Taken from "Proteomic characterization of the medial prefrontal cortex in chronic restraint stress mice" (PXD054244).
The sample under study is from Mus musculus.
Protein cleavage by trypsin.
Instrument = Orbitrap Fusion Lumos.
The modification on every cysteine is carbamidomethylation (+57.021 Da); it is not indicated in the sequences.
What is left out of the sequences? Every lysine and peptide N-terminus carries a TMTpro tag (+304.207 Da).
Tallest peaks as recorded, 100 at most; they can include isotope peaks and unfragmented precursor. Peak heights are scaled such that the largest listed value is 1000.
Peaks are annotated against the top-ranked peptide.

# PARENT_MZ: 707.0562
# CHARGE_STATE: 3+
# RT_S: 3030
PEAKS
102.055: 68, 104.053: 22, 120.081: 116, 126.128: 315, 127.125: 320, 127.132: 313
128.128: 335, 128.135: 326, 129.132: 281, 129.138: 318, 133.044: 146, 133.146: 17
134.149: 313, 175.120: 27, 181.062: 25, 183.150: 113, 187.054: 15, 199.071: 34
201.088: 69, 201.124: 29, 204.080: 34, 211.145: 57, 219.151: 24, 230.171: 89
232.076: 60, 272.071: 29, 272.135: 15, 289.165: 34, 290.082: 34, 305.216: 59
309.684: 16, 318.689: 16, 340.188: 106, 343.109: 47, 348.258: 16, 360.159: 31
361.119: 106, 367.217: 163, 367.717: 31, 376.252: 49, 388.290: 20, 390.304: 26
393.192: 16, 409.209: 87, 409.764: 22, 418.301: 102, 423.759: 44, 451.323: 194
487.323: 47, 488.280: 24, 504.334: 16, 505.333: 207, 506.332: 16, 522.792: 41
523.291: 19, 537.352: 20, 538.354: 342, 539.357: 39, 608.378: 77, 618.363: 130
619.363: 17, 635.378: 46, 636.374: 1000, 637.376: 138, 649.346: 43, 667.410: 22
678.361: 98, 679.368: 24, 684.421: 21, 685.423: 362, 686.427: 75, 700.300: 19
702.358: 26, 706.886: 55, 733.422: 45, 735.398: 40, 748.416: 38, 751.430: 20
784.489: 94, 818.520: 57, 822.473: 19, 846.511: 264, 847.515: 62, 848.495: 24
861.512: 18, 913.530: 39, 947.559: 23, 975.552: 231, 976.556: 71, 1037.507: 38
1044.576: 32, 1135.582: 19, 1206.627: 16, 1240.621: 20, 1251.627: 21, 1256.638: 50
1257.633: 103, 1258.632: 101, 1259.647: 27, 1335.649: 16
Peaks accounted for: y1 451.32 | y2 538.35 | y3 685.42 | y4 784.49 | y5 913.53 | b1 418.30 | b2 505.33 | b3 636.37 | b4 733.42 | b5 846.51 | b6 975.55 | b7 1135.58 | b8 1206.63 | b9 1335.65 | y3-H2O 667.41 | b2-H2O 487.32 | b3-H2O 618.36 | a1 390.30 | a3 608.38 | a5 818.52 | a6 947.56 | PI-CO internal 183.15 | AE internal 201.09 | CA-CO internal 204.08 | PI internal 211.15 | CA internal 232.08 | EC-H2O internal 272.07 | EC internal 290.08 | PIE internal 340.19 | ECA-H2O internal 343.11 | ECA internal 361.12 | PIECAE internal 700.30 | imm. E 102.06 | imm. M 104.05 | imm. F 120.08 | imm. C(cam) 133.04 | tag ion 305.22 | reporter ion 126.13 | reporter ion 127.13 | reporter ion 127.13 | reporter ion 128.13 | reporter ion 128.14 | reporter ion 129.13 | reporter ion 129.14 | reporter ion 133.15 | reporter ion 134.15 | b2 iso1 506.33 | y2 iso1 539.36 | b3-H2O iso1 619.36 | b3 iso1 637.38 | y3 iso1 686.43 | b5 iso1 847.52 | b6 iso1 976.56
Hits:
1. LSMPIECAEVFSK, 0.99
Elemental formula: C82[13C]14H157N17[15N]4O27S2
Calculated monoisotopic mass: 2118.1350 Da
Precursor error: +5.5 ppm
Share of listed intensity explained: 80%
Backbone bonds with an ion: 12 of 12
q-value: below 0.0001